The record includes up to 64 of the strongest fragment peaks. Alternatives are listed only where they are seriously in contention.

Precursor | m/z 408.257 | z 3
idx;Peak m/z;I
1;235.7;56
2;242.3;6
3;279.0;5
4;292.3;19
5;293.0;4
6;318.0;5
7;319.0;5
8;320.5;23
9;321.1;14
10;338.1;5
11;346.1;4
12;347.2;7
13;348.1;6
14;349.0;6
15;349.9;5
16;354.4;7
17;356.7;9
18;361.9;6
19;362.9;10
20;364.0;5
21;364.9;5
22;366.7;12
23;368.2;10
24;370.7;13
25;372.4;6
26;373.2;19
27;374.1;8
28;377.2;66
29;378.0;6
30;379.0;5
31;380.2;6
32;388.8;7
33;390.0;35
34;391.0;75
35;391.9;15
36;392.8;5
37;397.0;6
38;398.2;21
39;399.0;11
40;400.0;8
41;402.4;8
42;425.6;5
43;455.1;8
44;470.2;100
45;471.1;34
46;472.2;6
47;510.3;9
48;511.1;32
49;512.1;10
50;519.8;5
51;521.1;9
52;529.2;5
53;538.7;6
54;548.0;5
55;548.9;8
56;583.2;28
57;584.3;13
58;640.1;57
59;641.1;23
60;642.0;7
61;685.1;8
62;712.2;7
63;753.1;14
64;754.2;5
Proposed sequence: IFHELLLPLK
Confidence: unlikely
Competing matches: HLFLELPLLK [unlikely]; HLFIELPLLK [unlikely]
Peak labels for the leading candidate:
| m/z | ion |
|---|---|
| 470.2 | y4 |
| 235.7 | y4^2 |
| 583.2 | y5 |
| 292.3 | y5^2 |
| 370.7 | y9^3 |
| 398.2 | b3 |
| 640.1 | b5 |
| 320.5 | b5^2 |
| 753.1 | b6 |
| 377.2 | b6^2 |
| 538.7 | b9^2 |
| 368.2 | b6-18^2 |
| 402.4 | precursor-18^3 |
| 471.1 | y4 M+1 |
| 584.3 | y5 M+1 |
| 641.1 | b5 M+1 |
| 754.2 | b6 M+1 |

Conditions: Protein cleavage by trypsin. Frag. method: CID. Fragment masses are of low resolution, good to about 0.5 m/z.